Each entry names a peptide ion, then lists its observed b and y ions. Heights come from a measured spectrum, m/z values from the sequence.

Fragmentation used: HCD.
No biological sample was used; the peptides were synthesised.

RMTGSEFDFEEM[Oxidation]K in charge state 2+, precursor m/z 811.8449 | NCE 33
-----
picco 147.113 int. 21.3 <y1>
picco 294.148 int. 31.8 <y2>
picco 405.184 int. 11.7 <b7^2+>
picco 423.191 int. 4.3 <y3>
picco 462.698 int. 7.6 <b8^2+>
picco 533.250 int. 3.3 <b5>
picco 662.293 int. 21.0 <b6>
picco 699.302 int. 7.2 <y5>
picco 809.361 int. 13.5 <b7>
picco 924.388 int. 100.0 <b8>
picco 1071.456 int. 21.4 <b9>
picco 1200.499 int. 46.8 <b10>
picco 1329.542 int. 47.9 <b11>
-----

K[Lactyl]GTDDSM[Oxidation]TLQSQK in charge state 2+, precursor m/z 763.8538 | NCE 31
-----
picco 147.113 int. 42.4 <y1>
picco 258.145 int. 100.0 <b2>
picco 275.171 int. 18.1 <y2>
picco 359.193 int. 65.6 <b3>
picco 362.203 int. 95.2 <y3>
picco 462.684 int. 1.4 <b8^2+>
picco 474.219 int. 34.9 <b4>
picco 490.262 int. 51.1 <y4>
picco 519.226 int. 1.0 <b9^2+>
picco 527.248 int. 0.8 <y9^2+>
picco 583.256 int. 2.1 <b10^2+>
picco 584.761 int. 2.0 <y10^2+>
picco 589.246 int. 20.9 <b5>
picco 603.346 int. 33.3 <y5>
picco 626.772 int. 1.7 <b11^2+>
picco 663.796 int. 2.1 <y12^2+>
picco 676.278 int. 3.0 <b6>
picco 704.394 int. 36.4 <y6>
picco 823.314 int. 2.2 <b7>
picco 851.429 int. 11.1 <y7>
picco 924.362 int. 4.2 <b8>
picco 938.461 int. 32.9 <y8>
picco 1037.446 int. 3.8 <b9>
picco 1053.488 int. 28.2 <y9>
picco 1165.504 int. 5.9 <b10>
picco 1168.515 int. 19.1 <y10>
picco 1252.536 int. 4.9 <b11>
picco 1269.563 int. 22.8 <y11>
picco 1326.584 int. 29.7 <y12>
-----

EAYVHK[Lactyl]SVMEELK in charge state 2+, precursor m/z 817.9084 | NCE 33
-----
picco 147.113 int. 81.6 <y1>
picco 201.087 int. 61.2 <b2>
picco 260.197 int. 87.5 <y2>
picco 364.150 int. 70.0 <b3>
picco 389.239 int. 21.0 <y3>
picco 463.219 int. 10.3 <b4>
picco 493.751 int. 3.4 <b8^2+>
picco 518.273 int. 24.6 <y8^2+>
picco 518.282 int. 24.6 <y4>
picco 559.271 int. 3.6 <b9^2+>
picco 586.803 int. 92.8 <y9^2+>
picco 600.278 int. 31.3 <b5>
picco 636.337 int. 20.0 <y10^2+>
picco 649.323 int. 33.1 <y5>
picco 717.869 int. 17.0 <y11^2+>
picco 748.391 int. 16.6 <y6>
picco 753.387 int. 6.7 <y12^2+>
picco 800.394 int. 49.8 <b6>
picco 835.423 int. 87.3 <y7>
picco 887.426 int. 23.2 <b7>
picco 986.494 int. 23.0 <b8>
picco 1035.539 int. 93.9 <y8>
picco 1117.535 int. 29.2 <b9>
picco 1172.598 int. 100.0 <y9>
picco 1246.577 int. 27.7 <b10>
picco 1271.666 int. 19.8 <y10>
picco 1375.620 int. 34.2 <b11>
picco 1434.730 int. 6.2 <y11>
picco 1488.704 int. 5.2 <b12>
-----

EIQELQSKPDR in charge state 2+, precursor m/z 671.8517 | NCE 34
-----
picco 175.119 int. 89.2 <y1>
picco 243.134 int. 13.1 <b2>
picco 290.146 int. 4.6 <y2>
picco 371.193 int. 33.9 <b3>
picco 387.199 int. 93.5 <y3>
picco 422.238 int. 12.0 <y7^2+>
picco 486.759 int. 9.0 <y8^2+>
picco 500.235 int. 21.5 <b4>
picco 515.294 int. 24.6 <y4>
picco 550.788 int. 21.0 <y9^2+>
picco 602.326 int. 69.1 <y5>
picco 607.330 int. 12.5 <y10^2+>
picco 613.319 int. 5.7 <b5>
picco 730.384 int. 100.0 <y6>
picco 843.468 int. 82.8 <y7>
picco 972.511 int. 86.6 <y8>
picco 1100.569 int. 65.8 <y9>
-----

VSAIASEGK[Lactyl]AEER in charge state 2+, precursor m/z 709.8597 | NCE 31
-----
picco 175.119 int. 19.4 <y1>
picco 187.108 int. 11.2 <b2>
picco 258.145 int. 48.1 <b3>
picco 304.162 int. 9.7 <y2>
picco 371.229 int. 10.4 <b4>
picco 381.193 int. 1.6 <y6^2+>
picco 433.204 int. 6.7 <y3>
picco 442.266 int. 4.2 <b5>
picco 445.714 int. 0.2 <y7^2+>
picco 504.241 int. 12.1 <y4>
picco 524.749 int. 3.3 <y9^2+>
picco 529.298 int. 0.1 <b6>
picco 581.291 int. 4.7 <y10^2+>
picco 658.341 int. 0.9 <b7>
picco 660.326 int. 1.6 <y12^2+>
picco 704.357 int. 4.3 <y5>
picco 715.362 int. 0.6 <b8>
picco 761.379 int. 37.3 <y6>
picco 890.421 int. 20.9 <y7>
picco 915.478 int. 0.1 <b9>
picco 977.453 int. 77.8 <y8>
picco 986.515 int. 0.2 <b10>
picco 1048.491 int. 100.0 <y9>
picco 1161.575 int. 18.0 <y10>
picco 1232.612 int. 7.3 <y11>
picco 1244.600 int. 0.6 <b12>
picco 1319.644 int. 6.4 <y12>
-----

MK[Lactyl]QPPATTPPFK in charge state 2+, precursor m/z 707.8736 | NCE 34
-----
picco 147.113 int. 10.1 <y1>
picco 294.181 int. 2.3 <y2>
picco 332.164 int. 58.8 <b2>
picco 391.234 int. 6.0 <y3>
picco 429.740 int. 5.2 <y8^2+>
picco 460.222 int. 20.3 <b3>
picco 478.266 int. 10.9 <y9^2+>
picco 488.287 int. 63.9 <y4>
picco 589.334 int. 7.2 <y5>
picco 690.382 int. 4.4 <y6>
picco 761.419 int. 5.1 <y7>
picco 858.472 int. 22.2 <y8>
picco 955.525 int. 100.0 <y9>
picco 1083.583 int. 5.9 <y10>
-----

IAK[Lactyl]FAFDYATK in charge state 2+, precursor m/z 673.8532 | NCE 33
-----
picco 147.113 int. 10.7 <y1>
picco 185.128 int. 15.9 <b2>
picco 248.160 int. 21.3 <y2>
picco 319.198 int. 19.7 <y3>
picco 385.245 int. 56.4 <b3>
picco 433.226 int. 10.4 <b7^2+>
picco 482.261 int. 34.4 <y4>
picco 581.793 int. 9.1 <y9^2+>
picco 597.288 int. 14.8 <y5>
picco 603.350 int. 1.4 <b5>
picco 744.356 int. 29.7 <y6>
picco 815.393 int. 71.2 <y7>
picco 962.462 int. 100.0 <y8>
picco 1099.546 int. 2.2 <b9>
picco 1162.578 int. 25.5 <y9>
picco 1233.615 int. 18.7 <y10>
-----